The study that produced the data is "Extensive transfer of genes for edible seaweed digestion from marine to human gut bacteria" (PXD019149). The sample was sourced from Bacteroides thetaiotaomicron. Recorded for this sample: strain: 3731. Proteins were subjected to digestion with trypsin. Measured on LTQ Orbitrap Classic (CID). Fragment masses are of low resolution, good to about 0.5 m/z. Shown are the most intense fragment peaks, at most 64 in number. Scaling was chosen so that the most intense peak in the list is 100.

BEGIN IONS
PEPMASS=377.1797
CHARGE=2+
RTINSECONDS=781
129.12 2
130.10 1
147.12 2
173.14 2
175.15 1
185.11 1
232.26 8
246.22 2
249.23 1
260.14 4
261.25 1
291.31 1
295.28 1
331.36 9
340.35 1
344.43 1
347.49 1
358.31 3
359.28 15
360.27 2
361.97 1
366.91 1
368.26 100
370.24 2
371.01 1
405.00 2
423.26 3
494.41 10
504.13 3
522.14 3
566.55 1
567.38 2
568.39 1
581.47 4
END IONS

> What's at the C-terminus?
R, arginine.

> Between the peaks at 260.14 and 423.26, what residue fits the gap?
The observed gap, 163.12, agrees with the residue mass of tyrosine (Y), 163.06.

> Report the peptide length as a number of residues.
Residue count: 7.

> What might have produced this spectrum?
DGSYVGR, 98%

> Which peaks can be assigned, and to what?
232.26 y2, 331.36 y3, 494.41 y4, 581.47 y5, 260.14 b3, 423.26 b4, 368.26 precursor-H2O²⁺

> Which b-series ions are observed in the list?
b3 and b4.

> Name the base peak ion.
m/z 368.26, ion precursor-H2O²⁺, the whole peptide after loss of water.